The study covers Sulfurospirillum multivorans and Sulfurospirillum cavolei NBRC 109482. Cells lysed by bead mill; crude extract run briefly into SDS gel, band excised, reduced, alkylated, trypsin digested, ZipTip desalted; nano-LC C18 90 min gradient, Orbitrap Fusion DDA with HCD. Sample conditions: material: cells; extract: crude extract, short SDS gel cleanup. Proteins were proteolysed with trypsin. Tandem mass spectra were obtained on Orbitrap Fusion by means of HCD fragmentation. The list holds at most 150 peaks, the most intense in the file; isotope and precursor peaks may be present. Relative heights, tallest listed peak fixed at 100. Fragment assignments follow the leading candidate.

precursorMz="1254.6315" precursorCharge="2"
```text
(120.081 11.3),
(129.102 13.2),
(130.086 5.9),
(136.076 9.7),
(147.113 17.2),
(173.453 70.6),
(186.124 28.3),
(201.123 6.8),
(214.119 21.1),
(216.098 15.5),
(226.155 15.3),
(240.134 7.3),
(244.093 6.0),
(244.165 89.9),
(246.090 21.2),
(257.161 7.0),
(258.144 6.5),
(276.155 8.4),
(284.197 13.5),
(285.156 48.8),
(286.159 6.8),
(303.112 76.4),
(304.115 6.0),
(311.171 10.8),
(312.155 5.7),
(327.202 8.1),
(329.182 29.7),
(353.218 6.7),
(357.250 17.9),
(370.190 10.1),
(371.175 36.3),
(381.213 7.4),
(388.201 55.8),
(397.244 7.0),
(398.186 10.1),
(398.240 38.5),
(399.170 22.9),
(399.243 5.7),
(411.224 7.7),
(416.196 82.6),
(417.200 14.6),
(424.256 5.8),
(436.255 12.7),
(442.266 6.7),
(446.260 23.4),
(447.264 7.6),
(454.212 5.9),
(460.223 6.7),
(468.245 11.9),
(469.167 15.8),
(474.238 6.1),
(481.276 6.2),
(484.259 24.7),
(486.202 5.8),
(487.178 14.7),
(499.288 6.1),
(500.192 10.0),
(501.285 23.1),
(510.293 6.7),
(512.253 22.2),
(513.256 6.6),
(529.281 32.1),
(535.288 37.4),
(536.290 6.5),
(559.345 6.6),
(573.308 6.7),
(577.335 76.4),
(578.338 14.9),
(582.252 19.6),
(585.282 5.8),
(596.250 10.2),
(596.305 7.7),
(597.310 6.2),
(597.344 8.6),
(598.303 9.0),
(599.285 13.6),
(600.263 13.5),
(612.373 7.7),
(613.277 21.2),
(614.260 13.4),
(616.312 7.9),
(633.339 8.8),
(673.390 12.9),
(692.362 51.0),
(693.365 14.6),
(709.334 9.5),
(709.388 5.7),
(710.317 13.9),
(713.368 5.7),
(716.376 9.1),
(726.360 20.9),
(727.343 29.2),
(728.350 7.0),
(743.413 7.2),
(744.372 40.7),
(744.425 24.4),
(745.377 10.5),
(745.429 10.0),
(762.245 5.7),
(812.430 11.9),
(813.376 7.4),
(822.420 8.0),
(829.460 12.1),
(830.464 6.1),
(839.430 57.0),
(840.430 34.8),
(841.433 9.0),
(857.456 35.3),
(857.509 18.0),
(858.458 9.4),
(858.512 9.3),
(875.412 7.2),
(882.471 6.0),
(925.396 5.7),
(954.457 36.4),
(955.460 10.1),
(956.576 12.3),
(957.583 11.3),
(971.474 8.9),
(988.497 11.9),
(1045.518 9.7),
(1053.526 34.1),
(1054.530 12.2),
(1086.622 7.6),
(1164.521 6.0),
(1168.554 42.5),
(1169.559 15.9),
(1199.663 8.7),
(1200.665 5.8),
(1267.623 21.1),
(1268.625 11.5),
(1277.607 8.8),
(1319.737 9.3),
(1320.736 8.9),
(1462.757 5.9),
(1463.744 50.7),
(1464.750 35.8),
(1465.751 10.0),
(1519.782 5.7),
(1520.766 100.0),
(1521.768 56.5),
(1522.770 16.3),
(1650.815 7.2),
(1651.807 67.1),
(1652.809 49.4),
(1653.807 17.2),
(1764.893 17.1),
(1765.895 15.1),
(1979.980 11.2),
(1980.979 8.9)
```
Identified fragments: [(147.113, "y1 +K"), (244.165, "y2 +P"), (357.250, "y3 +L"), (577.335, "y5 +GY"), (692.362, "y6 +N[Deamidated]"), (839.430, "y7 +F"), (954.457, "y8 +D"), (1053.526, "y9 +V"), (1168.554, "y10 +D"), (1267.623, "y11 +V"), (1463.744, "y13 +PV"), (1520.766, "y14 +G"), (1651.807, "y15 +M"), (1764.893, "y16 +I"), (1979.980, "y18 +SQ"), (246.090, "b2 +MN"), (303.112, "b3 +G"), (416.196, "b4 +L"), (529.281, "b5 +I"), (616.312, "b6 +S"), (744.372, "b7 +Q"), (857.456, "b8 +I"), (988.497, "b9 +M"), (1045.518, "b10 +G"), (129.102, "y1-H2O"), (130.086, "y1-NH3"), (226.155, "y2-H2O"), (398.186, "b4-H2O"), (399.170, "b4-NH3"), (512.253, "b5-NH3"), (598.303, "b6-H2O"), (599.285, "b6-NH3"), (726.360, "b7-H2O"), (727.343, "b7-NH3"), (971.474, "b9-NH3"), (388.201, "a4"), (501.285, "a5"), (716.376, "a7"), (829.460, "a8"), (201.123, "int IS"), (216.098, "int SQ"), (284.197, "int GLI"), (285.156, "int NGL"), (311.171, "int ISQ-H2O"), (329.182, "int ISQ"), (353.218, "int GPVV"), (398.240, "int NGLI"), (411.224, "int PVVD"), (442.266, "int LISQ"), (460.223, "int SQIM"), (510.293, "int PVVDV"), (120.081, "imm. F"), (136.076, "imm. Y"), (286.159, "int NGL isotope"), (304.115, "b3 isotope"), (399.243, "int NGLI isotope"), (417.200, "b4 isotope"), (513.256, "b5-NH3 isotope"), (578.338, "y5 isotope"), (693.365, "y6 isotope"), (728.350, "b7-NH3 isotope"), (745.377, "b7 isotope"), (830.464, "a8 isotope"), (840.430, "y7 isotope"), (841.433, "y7 2nd isotope"), (858.458, "b8 isotope"), (955.460, "y8 isotope"), (1054.530, "y9 isotope"), (1169.559, "y10 isotope"), (1268.625, "y11 isotope"), (1464.750, "y13 isotope"), (1465.751, "y13 2nd isotope"), (1521.768, "y14 isotope"), (1522.770, "y14 2nd isotope"), (1652.809, "y15 isotope"), (1653.807, "y15 2nd isotope"), (1765.895, "y16 isotope"), (1980.979, "y18 isotope")]
Best hit: MNGLISQIMGPVVDVDFN[Deamidated]GYLPK
Estimated confidence: high, 98%
Could also be: nothing close
Modifications: deamidation on N18 | Monoisotopic mass: 2507.2440 Da | Precursor error: +1.8 ppm | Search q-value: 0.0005